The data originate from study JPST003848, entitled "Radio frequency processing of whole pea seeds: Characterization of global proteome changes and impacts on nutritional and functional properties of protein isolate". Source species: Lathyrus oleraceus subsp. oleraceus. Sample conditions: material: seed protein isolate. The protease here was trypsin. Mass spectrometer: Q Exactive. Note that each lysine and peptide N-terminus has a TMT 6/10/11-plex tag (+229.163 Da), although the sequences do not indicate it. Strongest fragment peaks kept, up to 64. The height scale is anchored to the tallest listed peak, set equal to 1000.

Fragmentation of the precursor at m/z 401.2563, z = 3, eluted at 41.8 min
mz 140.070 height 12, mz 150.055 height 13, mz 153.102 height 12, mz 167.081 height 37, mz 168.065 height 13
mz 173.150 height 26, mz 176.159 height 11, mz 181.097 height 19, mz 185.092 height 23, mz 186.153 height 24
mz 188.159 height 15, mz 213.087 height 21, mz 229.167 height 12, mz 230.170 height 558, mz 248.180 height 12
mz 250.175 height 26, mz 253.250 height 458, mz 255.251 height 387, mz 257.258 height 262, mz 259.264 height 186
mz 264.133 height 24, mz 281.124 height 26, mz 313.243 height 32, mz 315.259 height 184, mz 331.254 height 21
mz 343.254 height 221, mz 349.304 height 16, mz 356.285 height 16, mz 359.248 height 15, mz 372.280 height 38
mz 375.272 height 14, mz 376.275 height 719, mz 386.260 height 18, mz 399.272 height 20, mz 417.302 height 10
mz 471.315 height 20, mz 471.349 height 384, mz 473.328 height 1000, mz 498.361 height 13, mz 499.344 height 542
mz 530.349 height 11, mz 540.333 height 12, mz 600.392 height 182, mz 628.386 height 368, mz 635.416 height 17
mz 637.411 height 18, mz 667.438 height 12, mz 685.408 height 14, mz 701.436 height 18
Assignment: IGVETPK
Estimated probability: 0.98
Lower-ranked matches: -
Modifications: only the fixed ones
Formula: C49[13C]8H98N10[15N]2O15
Bond coverage: 5 of 6
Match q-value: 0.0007
What each peak is: cleaved tag 230.170, a1 315.259, b1 343.254, y1-NH3 359.248, a2 372.280, y1 376.275, a3 471.349, y2 473.328, b3 499.344, a4 600.392, b4 628.386, y4-H2O 685.408